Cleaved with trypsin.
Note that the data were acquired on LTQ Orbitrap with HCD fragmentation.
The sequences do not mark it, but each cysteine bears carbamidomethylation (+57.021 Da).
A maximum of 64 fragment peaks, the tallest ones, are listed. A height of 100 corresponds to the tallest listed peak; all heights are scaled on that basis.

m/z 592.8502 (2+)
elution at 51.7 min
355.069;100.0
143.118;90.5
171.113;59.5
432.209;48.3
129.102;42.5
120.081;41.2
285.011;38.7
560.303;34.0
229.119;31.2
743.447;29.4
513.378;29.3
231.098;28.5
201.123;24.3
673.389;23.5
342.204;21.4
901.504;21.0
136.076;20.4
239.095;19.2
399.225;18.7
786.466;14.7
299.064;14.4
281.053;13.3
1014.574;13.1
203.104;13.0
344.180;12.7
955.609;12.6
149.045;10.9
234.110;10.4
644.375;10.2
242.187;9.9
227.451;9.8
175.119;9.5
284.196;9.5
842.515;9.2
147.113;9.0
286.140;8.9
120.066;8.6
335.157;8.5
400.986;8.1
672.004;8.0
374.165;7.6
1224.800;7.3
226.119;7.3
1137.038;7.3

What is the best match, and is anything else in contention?
GILDIIKPTNT (confident)

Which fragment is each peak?
120.066 is y1, 143.118 is a2, 171.113 is b2, 234.110 is y2, 284.196 is b3, 335.157 is y3, 342.204 is int(ILD), 399.225 is b4, 432.209 is y4, 560.303 is y5, 673.389 is y6, 786.466 is y7, 901.504 is y8, 1014.574 is y9

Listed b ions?
b2, b3 and b4.

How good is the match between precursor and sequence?
A theoretical m/z of 592.8479 puts the error at +3.9 ppm.

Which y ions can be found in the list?
y1, y2, y3, y4, y5, y6, y7, y8 and y9.

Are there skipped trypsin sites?
No, none.